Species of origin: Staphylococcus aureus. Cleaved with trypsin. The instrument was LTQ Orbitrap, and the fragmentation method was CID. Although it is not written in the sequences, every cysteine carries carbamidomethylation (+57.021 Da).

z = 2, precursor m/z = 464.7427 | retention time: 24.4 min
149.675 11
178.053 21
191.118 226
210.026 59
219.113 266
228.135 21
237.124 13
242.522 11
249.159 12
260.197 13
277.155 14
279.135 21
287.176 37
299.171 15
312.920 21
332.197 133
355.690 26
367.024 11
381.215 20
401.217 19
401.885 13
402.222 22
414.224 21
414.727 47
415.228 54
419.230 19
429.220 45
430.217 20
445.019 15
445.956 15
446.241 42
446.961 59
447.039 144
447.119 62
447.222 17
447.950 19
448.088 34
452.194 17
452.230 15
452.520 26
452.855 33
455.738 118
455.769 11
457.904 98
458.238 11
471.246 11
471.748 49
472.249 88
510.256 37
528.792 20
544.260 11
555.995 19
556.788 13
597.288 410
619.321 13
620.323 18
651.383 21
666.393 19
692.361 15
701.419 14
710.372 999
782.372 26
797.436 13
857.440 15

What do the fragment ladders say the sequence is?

From precursor m/z 464.7427 and charge 2+, the neutral mass comes to 927.471 Da.

Reading from the C-terminal end, the y series starts at water plus a proton (19.018):
y? 381.215: +362.197 = a stretch that the mass alone does not identify
y? 510.256: +129.041 = E
y? 597.288: +87.032 = S
y? 710.372: +113.084 = L/I
y? 857.440: +147.068 = F
The gap from the last y ion to the whole peptide (MH+) is 71.04, which corresponds to A

Starting from a proton (1.007), the b series reads from the N-terminus:
b2 219.113: +218.106 = a gap consistent with A + F
b3 332.197: +113.084 = L/I
b4 419.230: +87.033 = S
b? 782.372: +363.142 = a stretch that the mass alone does not identify
Step from the final b ion to the whole peptide (MH+ - H2O): 128.10 = K

b 782.372 plus y 381.215 differs from the neutral mass plus two protons by 234.10 = a gap consistent with A + Y, or F + S, or H + P

So far the sequence reads AFLSE[gap 234.10]K, with masses in place of the unread parts. Any L could be I.

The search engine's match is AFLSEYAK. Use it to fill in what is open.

YA weighs 234.100, for the gap of 234.10.
Whole peptide: calculated 927.470 Da, measured 927.471.

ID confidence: secure, 99%
Peak annotations: 710.372 y6, 597.288 y5, 219.113 b2, 191.118 a2, 332.197 b3, 455.738 precursor-H2O 2+, 429.220 y7 2+, 510.256 y4, 355.690 y6 2+, 782.372 b7, 381.215 y3, 419.230 b4, 401.217 b4-H2O, 692.361 y6-H2O, 857.440 y7